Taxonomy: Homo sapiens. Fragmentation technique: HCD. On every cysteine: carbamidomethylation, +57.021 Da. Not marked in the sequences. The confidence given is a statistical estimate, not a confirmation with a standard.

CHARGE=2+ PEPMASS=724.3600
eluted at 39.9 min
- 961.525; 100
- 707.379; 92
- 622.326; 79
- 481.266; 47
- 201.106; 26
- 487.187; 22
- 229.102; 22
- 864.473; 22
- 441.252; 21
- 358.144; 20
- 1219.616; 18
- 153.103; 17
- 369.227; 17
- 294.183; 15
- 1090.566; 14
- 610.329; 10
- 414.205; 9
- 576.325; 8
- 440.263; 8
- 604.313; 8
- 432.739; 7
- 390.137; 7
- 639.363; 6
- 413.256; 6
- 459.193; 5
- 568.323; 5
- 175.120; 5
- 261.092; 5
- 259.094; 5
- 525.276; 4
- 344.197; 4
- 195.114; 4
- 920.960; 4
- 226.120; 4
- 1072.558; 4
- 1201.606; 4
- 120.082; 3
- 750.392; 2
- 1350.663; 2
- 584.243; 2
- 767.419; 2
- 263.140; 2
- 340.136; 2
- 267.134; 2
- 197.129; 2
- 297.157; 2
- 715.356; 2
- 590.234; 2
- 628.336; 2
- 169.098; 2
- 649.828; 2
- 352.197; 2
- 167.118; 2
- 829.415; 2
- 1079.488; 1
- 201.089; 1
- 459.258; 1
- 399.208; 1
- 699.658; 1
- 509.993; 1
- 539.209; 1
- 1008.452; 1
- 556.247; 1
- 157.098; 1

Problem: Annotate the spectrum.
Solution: y1 +R (175.120); y3 +PP (369.227); y4 +A (440.263); y5 +Q (568.323); y6 +A (639.363); y7 +Q (767.419); y8 +P (864.473); y8 2+ (432.739); y9 +P (961.525); y9 2+ (481.266); y10 +E (1090.566); y11 +E (1219.616); y12 +M (1350.663); b2 +PM (229.102); b3 +E (358.144); b4 +E (487.187); b5 +P (584.243); b9 (1008.452); b10 +A (1079.488); y3-NH3 (352.197); y7-NH3 (750.392); y10-H2O (1072.558); y11-H2O (1201.606); b3-H2O (340.136); a2 (201.106); a4 (459.193); a5 (556.247); p-H2O 2+ (715.356); int PP-CO (167.118); int AP (169.098); int PP (195.114); int PQ (226.120); int EE (259.094); int ME (261.092); int PQA (297.157); int MEE (390.137)

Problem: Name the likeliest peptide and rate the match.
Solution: PMEEPPQAQAPPR, 99%

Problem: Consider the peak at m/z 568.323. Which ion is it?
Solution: For m/z 568.323, the assignment is y5: the last 5 residues (QAPPR), charge 1+.

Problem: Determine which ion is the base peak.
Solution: The signal at m/z 961.525 is annotated y9: the last 9 residues (PPQAQAPPR), charge 1+.

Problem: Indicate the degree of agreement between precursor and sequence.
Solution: Error in ppm: +8.9 (calculated m/z 724.3536).

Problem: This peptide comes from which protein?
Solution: Drebrin (DBN1, Q16643), residues 400 to 412.